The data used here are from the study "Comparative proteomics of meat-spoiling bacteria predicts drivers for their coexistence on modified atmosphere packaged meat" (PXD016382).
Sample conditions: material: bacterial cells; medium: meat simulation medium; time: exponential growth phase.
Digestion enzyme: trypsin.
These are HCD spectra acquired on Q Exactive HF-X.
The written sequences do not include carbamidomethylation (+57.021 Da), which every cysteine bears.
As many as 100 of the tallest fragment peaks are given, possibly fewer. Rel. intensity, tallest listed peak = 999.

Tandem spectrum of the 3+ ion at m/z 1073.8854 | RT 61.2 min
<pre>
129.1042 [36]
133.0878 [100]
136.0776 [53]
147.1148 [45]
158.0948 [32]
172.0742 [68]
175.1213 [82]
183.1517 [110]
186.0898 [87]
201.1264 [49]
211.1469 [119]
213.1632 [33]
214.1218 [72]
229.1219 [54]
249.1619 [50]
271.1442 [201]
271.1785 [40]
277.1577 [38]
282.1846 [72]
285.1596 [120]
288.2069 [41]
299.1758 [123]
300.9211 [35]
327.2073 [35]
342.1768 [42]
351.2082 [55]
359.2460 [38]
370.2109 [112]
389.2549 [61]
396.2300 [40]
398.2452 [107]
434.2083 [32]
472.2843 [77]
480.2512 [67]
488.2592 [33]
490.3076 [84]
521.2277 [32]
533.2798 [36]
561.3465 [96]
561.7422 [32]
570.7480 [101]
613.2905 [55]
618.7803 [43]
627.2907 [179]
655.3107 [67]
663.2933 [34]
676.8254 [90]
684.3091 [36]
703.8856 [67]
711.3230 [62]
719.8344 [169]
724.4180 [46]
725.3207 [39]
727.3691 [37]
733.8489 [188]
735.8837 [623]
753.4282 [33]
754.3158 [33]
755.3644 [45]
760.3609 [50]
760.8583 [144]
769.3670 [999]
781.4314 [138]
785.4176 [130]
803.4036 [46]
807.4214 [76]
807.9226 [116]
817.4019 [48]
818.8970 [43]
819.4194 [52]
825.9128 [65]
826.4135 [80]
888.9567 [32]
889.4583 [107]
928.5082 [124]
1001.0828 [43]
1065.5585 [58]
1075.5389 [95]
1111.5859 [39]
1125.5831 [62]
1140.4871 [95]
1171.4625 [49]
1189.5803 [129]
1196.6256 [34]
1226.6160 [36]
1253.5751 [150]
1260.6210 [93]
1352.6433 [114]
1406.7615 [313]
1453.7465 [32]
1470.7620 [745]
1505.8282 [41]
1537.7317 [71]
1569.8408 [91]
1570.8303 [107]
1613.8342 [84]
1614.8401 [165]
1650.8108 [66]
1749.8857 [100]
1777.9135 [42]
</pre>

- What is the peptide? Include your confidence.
  VEGMEAHGNSQIVNAIVPLANM[+15.9949]FGYATTLR (0.99)

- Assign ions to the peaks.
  {"y1": 175.12, "y2": 288.21, "y3": 389.25, "y4": 490.31, "y5": 561.35, "y7": 781.43, "y8": 928.51, "y9": 1075.54, "y10": 1189.58, "y11": 1260.62, "y13": 1470.76, "y13^2+": 735.88, "y14": 1569.84, "y14^2+": 785.42, "b2": 229.12, "b11": 1140.49, "b11^2+": 570.75, "b12": 1253.58, "b12^2+": 627.29, "b13": 1352.64, "b13^2+": 676.83, "b14^2+": 733.85, "b15": 1537.73, "b15^2+": 769.37, "b16": 1650.81, "b16^2+": 825.91, "b17": 1749.89, "y1-NH3": 158.09, "y2-NH3": 271.18, "y10-CH4SO": 1125.58, "y13-CH4SO": 1406.76, "y13-NH3": 1453.75, "y13-CH4SO^2+": 703.89, "y13-NH3^2+": 727.37, "y14-CH4SO": 1505.83, "y22-NH3^2+": 1196.63, "b11-H2O^2+": 561.74, "b12-NH3^2+": 618.78, "b15-H2O^2+": 760.36, "b15-NH3^2+": 760.86, "b16-NH3^2+": 817.40, "a2": 201.13, "GN internal": 172.07, "PL-CO internal": 183.15, "NA internal": 186.09, "PL internal": 211.15, "IV internal": 213.16, "VN internal": 214.12, "PLA internal": 282.18, "VNA internal": 285.16, "NAI internal": 299.18, "IVN internal": 327.21, "PLAN internal": 396.23, "IVNA internal": 398.25, "imm(Y)": 136.08, "b16^2+ M+1": 826.41}

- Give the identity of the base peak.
  m/z 769.3670 is due to b15^2+, that is, the first 15 residues (VEGMEAHGNSQIVNA), charge 2+.